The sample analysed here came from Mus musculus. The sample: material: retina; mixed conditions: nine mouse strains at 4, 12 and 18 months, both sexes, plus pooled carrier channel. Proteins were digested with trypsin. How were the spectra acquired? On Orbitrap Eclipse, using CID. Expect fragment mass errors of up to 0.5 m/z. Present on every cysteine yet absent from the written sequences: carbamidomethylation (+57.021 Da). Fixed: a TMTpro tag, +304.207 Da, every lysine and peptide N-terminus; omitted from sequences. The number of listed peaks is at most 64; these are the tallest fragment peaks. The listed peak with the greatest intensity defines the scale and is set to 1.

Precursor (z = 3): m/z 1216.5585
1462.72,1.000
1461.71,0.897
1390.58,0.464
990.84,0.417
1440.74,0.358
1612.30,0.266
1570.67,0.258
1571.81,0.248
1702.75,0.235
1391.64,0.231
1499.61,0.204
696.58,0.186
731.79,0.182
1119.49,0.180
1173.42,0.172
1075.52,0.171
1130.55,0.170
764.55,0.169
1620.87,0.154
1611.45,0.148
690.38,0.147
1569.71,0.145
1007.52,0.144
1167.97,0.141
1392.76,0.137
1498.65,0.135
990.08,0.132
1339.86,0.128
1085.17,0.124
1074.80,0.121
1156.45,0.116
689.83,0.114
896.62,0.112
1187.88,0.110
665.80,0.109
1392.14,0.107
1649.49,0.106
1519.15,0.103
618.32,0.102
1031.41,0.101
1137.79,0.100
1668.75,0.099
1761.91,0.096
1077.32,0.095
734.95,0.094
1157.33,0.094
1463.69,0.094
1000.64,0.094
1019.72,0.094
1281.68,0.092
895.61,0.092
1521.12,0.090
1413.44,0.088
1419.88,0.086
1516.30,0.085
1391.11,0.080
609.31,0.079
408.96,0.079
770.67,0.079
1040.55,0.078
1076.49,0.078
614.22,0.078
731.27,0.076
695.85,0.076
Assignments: 609.31 (y5); 1281.68 (y11); 1498.65 (y13); 1569.71 (y14); 1668.75 (y15); 764.55 (b4); 895.61 (b5); 1156.45 (b7); 614.22 (b8 2+); 1390.58 (b9); 695.85 (b9 2+); 1461.71 (b10); 731.27 (b10 2+); 1702.75 (b13); 990.84 (b15 2+); 1075.52 (b17 2+); 1611.45 (b27-H2O 2+); 1157.33 (b7 M+1); 1462.72 (b10 M+1)
Rank 1: SSWVMTCAYAPSGNYVACGGLDNICSIYNL - probable, 90%
Chemical formula: C152[13C]7H240N38[15N]2O50S4 | Error: +0.3 ppm | Matched intensity: 43% | Backbone bonds with an ion: 12 of 29 | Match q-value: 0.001 | Measured neutral mass: 3646.654 Da | Termini: one end was not made by the enzyme | Stretches of unproven order: S1-V4, T6-C7, P11-G13, N14-Y15, C18-G19, G20-C25, S26-L30